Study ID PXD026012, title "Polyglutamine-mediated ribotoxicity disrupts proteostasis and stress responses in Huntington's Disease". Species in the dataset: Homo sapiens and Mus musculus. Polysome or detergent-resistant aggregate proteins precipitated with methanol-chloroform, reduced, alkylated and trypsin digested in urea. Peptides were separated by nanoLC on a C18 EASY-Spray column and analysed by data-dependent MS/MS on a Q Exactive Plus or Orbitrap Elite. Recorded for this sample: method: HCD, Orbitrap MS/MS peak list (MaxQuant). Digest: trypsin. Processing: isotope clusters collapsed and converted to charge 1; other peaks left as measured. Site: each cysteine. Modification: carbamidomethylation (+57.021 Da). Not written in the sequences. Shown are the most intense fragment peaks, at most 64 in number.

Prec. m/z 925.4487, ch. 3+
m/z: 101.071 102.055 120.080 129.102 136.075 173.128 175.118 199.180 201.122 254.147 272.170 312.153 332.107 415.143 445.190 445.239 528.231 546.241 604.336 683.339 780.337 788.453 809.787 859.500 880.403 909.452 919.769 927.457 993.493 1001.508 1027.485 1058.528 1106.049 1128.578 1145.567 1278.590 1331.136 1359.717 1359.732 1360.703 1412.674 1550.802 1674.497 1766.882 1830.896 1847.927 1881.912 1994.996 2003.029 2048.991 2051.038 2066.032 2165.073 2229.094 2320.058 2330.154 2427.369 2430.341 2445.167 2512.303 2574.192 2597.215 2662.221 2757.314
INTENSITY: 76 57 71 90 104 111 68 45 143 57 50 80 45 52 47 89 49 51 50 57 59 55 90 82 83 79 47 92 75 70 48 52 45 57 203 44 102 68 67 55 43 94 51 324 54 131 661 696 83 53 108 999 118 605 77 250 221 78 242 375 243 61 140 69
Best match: ISEDTYALDSESSM(ox)EKLAALSASLAR
Posterior probability: 99%
Modified residues: oxidation on M14
Molecular formula: C116H192N30O46S
Calculated monoisotopic mass: 2773.3328 Da
Precursor mass error: -3.1 ppm
Matched intensity: 63%
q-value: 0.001
Species: Mus musculus
Order not shown by the fragments: S10-E11, S12-L17, A19-L20, S21-A25
Annotation: 2066.032 y20, 1994.996 y19, 1881.912 y18, 2229.094 y21, 1766.882 y17, 2330.154 y22, 2574.192 y24, 2445.167 y23, 201.122 b2, 173.128 a2, 136.075 imm. Y, 1331.136 y25^2, 1550.802 y15, 859.500 y9, 312.153 b3-18, 175.118 y1, 1359.732 y13-17, 780.337 b7, 102.055 imm. E, 788.453 y8, 2048.991 y20-17, 546.241 b5, 604.336 y6, 528.231 b5-18, 919.769 precursor-17^3, 445.190 b4, 1106.049 y21-18^2, 332.107 int. SED, 1278.590 y24-18^2